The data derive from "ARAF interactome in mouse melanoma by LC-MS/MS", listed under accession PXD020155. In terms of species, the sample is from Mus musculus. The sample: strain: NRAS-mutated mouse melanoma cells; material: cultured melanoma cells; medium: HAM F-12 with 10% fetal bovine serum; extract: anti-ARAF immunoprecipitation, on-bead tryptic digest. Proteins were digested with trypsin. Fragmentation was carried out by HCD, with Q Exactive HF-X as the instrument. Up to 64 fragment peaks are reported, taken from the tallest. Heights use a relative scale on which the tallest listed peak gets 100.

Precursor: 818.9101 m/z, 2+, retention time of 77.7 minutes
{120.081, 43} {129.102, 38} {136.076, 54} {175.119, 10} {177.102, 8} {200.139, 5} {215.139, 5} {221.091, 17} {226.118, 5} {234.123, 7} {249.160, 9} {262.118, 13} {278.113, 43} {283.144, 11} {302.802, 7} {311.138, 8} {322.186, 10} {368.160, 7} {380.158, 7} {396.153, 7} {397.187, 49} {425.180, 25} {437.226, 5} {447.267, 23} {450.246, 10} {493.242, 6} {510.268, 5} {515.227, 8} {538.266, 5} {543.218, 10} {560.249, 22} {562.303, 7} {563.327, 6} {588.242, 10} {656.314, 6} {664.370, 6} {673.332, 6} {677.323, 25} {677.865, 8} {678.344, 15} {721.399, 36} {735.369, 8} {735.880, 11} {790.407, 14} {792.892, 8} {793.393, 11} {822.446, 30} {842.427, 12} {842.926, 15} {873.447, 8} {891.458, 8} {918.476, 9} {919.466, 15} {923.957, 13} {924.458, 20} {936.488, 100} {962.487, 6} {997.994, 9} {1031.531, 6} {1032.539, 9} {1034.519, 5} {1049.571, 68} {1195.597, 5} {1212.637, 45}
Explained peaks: 120.08: Imm-F, 136.08: Imm-Y, 175.12: y1, 215.14: int(TL), 221.09: b2, 262.12: int(GGF), 278.11: b3, 283.14: int(FY-CO), 311.14: int(FY), 322.19: y2, 368.16: int(GFY), 397.19: a4, 425.18: b4, 450.25: y3, 538.27: int(FYIN), 560.25: a5, 563.33: y4, 588.24: b5, 664.37: y5, 721.40: y6, 822.45: y7, 918.48: y8-H2O, 919.47: y8-NH3, 936.49: y8, 1032.54: y9-NH3, 1049.57: y9, 1195.60: y10-NH3, 1212.64: y10
Sequences that fit:
#1 YGGFYINTGTLQFR [99%]
Modified residues: none
Precursor mass error: +0.7 ppm
Bond coverage: 12 of 13
Source protein: Ubinuclein-2 (Ubn2, Q80WC1)
Protein positions: 220-233
Protein's organism: Mus musculus